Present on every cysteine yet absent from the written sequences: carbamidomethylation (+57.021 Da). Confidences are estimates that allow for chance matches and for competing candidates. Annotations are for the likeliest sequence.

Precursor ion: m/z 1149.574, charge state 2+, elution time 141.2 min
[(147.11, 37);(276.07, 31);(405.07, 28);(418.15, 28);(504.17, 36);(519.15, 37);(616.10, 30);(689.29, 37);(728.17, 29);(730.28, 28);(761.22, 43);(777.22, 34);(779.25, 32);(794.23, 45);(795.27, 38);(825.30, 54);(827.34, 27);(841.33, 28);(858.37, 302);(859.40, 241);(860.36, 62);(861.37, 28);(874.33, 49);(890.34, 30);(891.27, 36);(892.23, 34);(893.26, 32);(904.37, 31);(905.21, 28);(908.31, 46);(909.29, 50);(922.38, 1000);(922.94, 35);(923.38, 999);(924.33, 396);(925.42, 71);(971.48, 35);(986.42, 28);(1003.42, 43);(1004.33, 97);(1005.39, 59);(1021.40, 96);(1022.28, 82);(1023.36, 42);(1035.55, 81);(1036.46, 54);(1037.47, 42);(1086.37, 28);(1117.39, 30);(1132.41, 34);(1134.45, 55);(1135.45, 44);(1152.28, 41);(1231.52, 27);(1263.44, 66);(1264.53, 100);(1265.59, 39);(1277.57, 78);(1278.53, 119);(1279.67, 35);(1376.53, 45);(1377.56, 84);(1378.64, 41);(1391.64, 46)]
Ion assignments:
y1 +K	147.11
y4 +IAS	418.15
y6 +YM[Oxidation]	728.17
y7 +P	825.30
y8 +P	922.38
y9 +I	1035.55
y11 +EL	1277.57
b6	794.23
b7 +N	908.31
b8 +I	1021.40
b10 +EL	1263.44
b11 +I	1376.53
y8-H2O	904.37
b6-NH3	777.22
b7-H2O	890.34
b7-NH3	891.27
b8-H2O	1003.42
b8-NH3	1004.33
b9-H2O	1132.41
b8-NH3+i	1005.39
y9+i	1036.46
Plausible peptides:
1. ELFQEM[Oxidation]NIELIPPYM[Oxidation]IASK - 99%
Molecular formula: C104H164N22O32S2 | Explained intensity: 36% | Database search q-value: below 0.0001 | From protein: Actin-like protein 6A (Actl6a, Q9Z2N8) | Location: 208-226

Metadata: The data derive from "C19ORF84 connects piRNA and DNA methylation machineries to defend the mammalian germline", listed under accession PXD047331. The sample material stems from Mus musculus. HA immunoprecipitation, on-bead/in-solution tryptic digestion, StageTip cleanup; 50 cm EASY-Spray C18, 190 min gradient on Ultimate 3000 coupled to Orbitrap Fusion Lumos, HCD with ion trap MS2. The proteins underwent trypsin digestion. Mass spectrometer: Orbitrap Fusion Lumos. Fragmentation method: HCD. Fragment masses are of low resolution, good to about 0.5 m/z.